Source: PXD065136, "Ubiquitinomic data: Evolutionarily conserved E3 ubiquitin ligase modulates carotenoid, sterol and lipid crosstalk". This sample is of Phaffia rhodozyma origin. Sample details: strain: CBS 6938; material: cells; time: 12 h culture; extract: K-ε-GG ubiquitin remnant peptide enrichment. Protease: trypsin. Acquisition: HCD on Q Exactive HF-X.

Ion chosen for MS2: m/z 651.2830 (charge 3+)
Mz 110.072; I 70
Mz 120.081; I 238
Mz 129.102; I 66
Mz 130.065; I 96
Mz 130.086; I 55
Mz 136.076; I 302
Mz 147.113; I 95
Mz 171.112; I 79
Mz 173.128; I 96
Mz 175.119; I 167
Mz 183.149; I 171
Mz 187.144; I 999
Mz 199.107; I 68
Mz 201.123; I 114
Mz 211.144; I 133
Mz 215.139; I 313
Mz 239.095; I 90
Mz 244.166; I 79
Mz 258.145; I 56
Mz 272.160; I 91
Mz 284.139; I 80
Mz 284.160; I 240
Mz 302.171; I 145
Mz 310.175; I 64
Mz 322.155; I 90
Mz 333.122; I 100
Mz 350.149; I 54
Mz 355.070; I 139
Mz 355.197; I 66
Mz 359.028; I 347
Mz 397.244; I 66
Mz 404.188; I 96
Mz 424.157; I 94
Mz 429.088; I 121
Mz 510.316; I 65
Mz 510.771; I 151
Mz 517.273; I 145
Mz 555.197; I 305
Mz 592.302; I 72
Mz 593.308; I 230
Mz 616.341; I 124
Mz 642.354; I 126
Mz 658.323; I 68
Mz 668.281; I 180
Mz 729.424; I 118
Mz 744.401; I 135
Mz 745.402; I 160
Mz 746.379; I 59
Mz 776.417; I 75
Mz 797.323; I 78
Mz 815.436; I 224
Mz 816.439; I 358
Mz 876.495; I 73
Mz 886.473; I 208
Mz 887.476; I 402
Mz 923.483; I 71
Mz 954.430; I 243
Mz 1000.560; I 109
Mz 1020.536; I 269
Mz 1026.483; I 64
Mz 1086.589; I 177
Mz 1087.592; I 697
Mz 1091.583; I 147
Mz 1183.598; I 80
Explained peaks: 110.07 imm. H, 129.10 y1-H2O, 130.09 y1-NH3, 136.08 imm. Y, 147.11 y1, 310.18 y2, 424.16 b4, 555.20 b5, 593.31 y4, 668.28 b6, 797.32 b7
Shortlist:
1) HGDNMIEESTNMPWYK (prob. 0.90)
Modifications: none; Share of listed intensity explained: 15%; Bond coverage: 7 of 15; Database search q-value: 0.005; Precursor neutral mass: 1950.827 Da; Order not fixed by the main ion series: H1-N4, E8-M12, P13-W14